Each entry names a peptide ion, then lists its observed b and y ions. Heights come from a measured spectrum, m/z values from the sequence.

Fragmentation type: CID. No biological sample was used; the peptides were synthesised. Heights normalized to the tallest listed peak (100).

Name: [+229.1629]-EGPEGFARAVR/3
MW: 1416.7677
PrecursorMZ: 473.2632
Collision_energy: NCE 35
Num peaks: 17
175.119 10 y1
274.187 2 y2
286.685 2 y5(2+)
345.224 6 y3
359.213 7 b1
360.219 5 y6(2+)
388.730 100 y7(2+)
416.234 15 b2
501.326 3 y4
513.287 4 b3
530.288 18 y10(2+)
537.282 6 b8(2+)
572.363 2 y5
622.335 19 b10(2+)
642.330 28 b4
699.351 8 b5
846.419 2 b6

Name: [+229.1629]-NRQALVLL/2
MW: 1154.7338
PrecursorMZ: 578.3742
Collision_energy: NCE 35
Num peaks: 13
245.186 5 y2
344.213 4 b1
350.209 5 b4(2+)
406.751 14 b5(2+)
456.285 78 b6(2+)
457.338 3 y4
500.314 15 b2
512.827 100 b7(2+)
528.376 14 y5
699.410 3 b4
812.535 11 y7
911.562 16 b6
1024.646 2 b7

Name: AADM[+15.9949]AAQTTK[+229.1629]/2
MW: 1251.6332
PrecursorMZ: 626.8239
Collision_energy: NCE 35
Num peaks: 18
258.108 1 b3
376.276 40 y1
405.144 8 b4
424.756 1 y6(2+)
476.181 19 b5
477.323 36 y2
498.273 8 y7(2+)
547.218 37 b6
555.787 17 y8(2+)
578.371 100 y3
591.305 10 y9(2+)
675.277 17 b7
706.430 36 y4
776.324 18 b8
777.467 24 y5
848.504 10 y6
877.372 9 b9
995.539 1 y7

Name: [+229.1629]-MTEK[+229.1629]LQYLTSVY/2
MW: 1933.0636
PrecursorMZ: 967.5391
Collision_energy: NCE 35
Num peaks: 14
591.301 5 b3
595.354 35 b6(2+)
676.886 65 b7(2+)
733.428 100 b8(2+)
783.952 97 b9(2+)
827.468 68 b10(2+)
877.002 35 b11(2+)
948.559 5 b4
1061.643 11 b5
1189.702 16 b6
1343.777 5 y9
1352.765 8 b7
1465.849 5 b8
1573.867 3 y11

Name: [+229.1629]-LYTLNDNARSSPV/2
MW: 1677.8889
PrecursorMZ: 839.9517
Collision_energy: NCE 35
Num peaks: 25
302.171 2 y3
343.254 28 b1
423.209 1 y8(2+)
506.318 22 b2
536.773 2 y10(2+)
545.304 3 y5
587.297 1 y11(2+)
607.365 22 b3
616.341 7 y6
645.854 29 b9(2+)
668.828 4 y12(2+)
689.370 13 b10(2+)
720.449 16 b4
730.384 100 y7
732.886 33 b11(2+)
781.412 34 b12(2+)
845.411 1 y8
949.519 83 b6
959.454 18 y9
1063.562 6 b7
1072.538 15 y10
1134.599 7 b8
1173.586 25 y11
1336.649 32 y12
1464.764 3 b11

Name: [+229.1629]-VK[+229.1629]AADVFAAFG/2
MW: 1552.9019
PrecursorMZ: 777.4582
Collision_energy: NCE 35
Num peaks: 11
472.302 19 b5(2+)
521.837 8 b6(2+)
595.371 19 b7(2+)
630.889 53 b8(2+)
666.408 100 b9(2+)
726.346 9 y7
739.942 32 b10(2+)
943.598 2 b5
1042.666 2 b6
1189.734 1 b7
1331.809 1 b9